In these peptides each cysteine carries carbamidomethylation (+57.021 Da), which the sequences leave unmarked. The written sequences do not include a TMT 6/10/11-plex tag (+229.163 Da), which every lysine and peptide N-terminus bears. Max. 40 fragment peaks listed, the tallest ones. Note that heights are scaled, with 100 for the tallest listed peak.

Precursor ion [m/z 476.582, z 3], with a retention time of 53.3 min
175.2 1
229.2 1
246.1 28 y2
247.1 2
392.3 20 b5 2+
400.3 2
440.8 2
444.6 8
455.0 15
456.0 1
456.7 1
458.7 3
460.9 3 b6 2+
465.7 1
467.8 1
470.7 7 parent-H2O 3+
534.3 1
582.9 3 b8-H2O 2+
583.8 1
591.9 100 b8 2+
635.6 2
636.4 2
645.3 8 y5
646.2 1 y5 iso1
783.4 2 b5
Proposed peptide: NRPADHFDAR, 99%
Modified residues: only the fixed ones | Calculated monoisotopic mass: 1426.7268 Da | Intensity explained: 79% | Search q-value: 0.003 | Organism: Rattus norvegicus | Order not fixed by the main ion series: N1-D5, F7-D8, A9-R10

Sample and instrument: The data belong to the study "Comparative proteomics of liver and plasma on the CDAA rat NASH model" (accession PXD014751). The sample derives from Rattus norvegicus. Sample conditions: strain: Han Wistar (RjHan:WI); time: 12 weeks on diet; diet: CDAA and CSAA animals mixed in one TMT plex. Cleavage enzyme: trypsin. These are CID spectra acquired on Orbitrap Fusion Lumos. The fragment scans are low resolution (about ±0.5 m/z).